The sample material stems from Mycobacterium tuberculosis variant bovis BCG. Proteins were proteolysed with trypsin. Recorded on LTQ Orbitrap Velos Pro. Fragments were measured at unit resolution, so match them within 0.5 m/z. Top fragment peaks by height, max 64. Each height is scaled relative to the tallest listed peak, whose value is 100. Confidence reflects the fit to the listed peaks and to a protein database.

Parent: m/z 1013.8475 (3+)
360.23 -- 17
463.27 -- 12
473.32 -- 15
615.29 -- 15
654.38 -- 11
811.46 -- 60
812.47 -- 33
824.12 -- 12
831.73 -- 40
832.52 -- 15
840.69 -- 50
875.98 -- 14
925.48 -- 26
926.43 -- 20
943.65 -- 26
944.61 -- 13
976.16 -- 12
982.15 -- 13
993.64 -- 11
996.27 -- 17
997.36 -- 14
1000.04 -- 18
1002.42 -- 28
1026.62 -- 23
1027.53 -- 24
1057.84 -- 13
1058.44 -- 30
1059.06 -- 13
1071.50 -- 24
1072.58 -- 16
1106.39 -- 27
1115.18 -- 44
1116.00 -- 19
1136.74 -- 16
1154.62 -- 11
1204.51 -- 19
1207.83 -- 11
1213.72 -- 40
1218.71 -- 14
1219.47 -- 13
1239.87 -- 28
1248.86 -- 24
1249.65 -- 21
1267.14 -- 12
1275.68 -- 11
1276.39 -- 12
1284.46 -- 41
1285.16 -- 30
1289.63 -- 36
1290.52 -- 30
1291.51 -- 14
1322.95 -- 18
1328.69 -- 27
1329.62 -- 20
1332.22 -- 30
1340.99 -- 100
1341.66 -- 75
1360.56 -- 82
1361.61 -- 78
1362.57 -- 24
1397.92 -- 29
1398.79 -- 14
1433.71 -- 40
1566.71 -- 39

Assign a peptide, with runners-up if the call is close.
GLTMAAEHFLFAAPELDAQTNPVAAINAR (99%)

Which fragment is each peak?
360.23 y3; 473.32 y4; 615.29 y6; 925.48 y9; 463.27 y9(2+); 1026.62 y10; 1154.62 y11; 840.69 y16(2+); 875.98 y17(2+); 1071.50 b10; 1218.71 b11; 1289.63 b12; 1360.56 b13; 943.65 b18(2+); 1058.44 b20(2+); 1248.86 b24(2+); 1284.46 b25(2+); 1340.99 b26(2+); 1397.92 b27(2+); 1433.71 b28(2+); 976.16 y19-H2O(2+); 811.46 y8 or b8; 1115.18 y21(2+) or b21(2+); 1072.58 b10 13C; 1290.52 b12 13C; 1361.61 b13 13C

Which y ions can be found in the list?
y3, y4, y6, y9, y10, y11, y16 and y17.

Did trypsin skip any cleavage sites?
Missed sites: 0.